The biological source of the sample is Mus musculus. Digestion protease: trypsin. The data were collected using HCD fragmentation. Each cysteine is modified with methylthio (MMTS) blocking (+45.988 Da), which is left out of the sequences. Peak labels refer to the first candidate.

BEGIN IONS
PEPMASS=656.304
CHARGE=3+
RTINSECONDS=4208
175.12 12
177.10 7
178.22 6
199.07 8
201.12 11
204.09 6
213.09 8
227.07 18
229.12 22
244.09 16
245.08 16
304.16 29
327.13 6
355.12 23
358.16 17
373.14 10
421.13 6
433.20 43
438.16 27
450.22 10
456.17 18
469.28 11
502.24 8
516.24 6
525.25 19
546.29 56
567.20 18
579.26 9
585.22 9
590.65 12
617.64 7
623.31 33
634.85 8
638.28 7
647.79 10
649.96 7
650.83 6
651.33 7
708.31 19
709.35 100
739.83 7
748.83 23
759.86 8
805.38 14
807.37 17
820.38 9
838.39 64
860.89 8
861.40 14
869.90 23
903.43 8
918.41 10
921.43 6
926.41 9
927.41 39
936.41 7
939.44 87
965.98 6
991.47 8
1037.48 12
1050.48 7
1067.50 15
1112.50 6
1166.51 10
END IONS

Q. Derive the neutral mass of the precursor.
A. The neutral mass is 1965.890 Da, from (m/z − 1.00728) × 3.

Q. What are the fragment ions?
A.
y4+	450.22
y5+	579.26
y6+	708.31
y7+	807.37
y8+	936.41
y10+	1166.51
y13++	748.83
y14++	805.38
y15++	869.90
y16++	927.41
b2+	229.12
b3+	358.16
b9++	516.24
y8-H2O+	918.41
y13-H2O++	739.83
y15-H2O++	860.89
a2+	201.12
y15-H2O++ M+1	861.40

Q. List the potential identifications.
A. IDEISDKETEVEESSEK
Confidence in the match: firm, 99%
Probable second peptide in the scan: EDQTEYLEER, 2+, precursor 656.29. Ions: y1+ 175.12, b2+ 245.08, y2+ 304.16, b3+ 373.14, y3+ 433.20, y4+ 546.29, y5+ 709.35, y6+ 838.39, y7+ 939.44, y8+ 1067.50